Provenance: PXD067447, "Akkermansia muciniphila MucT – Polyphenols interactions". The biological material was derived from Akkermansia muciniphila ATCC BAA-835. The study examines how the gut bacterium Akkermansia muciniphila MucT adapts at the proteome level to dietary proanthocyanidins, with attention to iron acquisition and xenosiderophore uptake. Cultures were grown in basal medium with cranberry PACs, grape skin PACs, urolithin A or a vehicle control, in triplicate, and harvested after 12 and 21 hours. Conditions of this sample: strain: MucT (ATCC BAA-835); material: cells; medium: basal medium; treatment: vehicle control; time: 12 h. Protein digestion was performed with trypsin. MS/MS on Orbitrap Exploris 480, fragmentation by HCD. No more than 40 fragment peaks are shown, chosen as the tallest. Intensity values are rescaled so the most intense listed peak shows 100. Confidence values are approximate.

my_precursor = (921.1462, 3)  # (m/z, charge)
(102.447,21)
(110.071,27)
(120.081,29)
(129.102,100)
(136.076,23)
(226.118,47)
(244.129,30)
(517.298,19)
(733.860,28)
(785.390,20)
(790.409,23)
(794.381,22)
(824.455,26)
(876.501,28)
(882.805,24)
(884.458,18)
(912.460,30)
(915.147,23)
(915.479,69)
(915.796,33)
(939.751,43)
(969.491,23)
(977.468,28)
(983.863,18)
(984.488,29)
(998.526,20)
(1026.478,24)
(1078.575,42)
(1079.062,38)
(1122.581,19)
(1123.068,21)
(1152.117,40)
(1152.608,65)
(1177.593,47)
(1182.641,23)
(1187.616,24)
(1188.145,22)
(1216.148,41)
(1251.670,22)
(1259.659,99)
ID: DKSGAFYQNDRAIITSAVGHLLEQK
Certainty: good
Not ruled out: n/a
Elemental formula: C121H193N35O39; Share of listed intensity explained: 59%; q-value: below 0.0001; From protein: DNA topoisomerase (Amuc_0898, B2UQJ6); Protein's organism: Akkermansia muciniphila
Peak annotations: 517.298 = y4, 824.455 = y7, 1182.641 = y11, 1078.575 = y19^2, 1152.117 = y20^2, 1187.616 = y21^2, 1216.148 = y22^2, 1259.659 = y23^2, 882.805 = y24^3, 244.129 = b2, 733.860 = b13^2, 790.409 = b14^2, 969.491 = b18^2, 1123.068 = b21^2, 129.102 = y1-H2O, 226.118 = b2-H2O, 915.147 = precursor-H2O^3, 915.479 = precursor-NH3^3, 110.071 = Imm-H, 120.081 = Imm-F, 136.076 = Imm-Y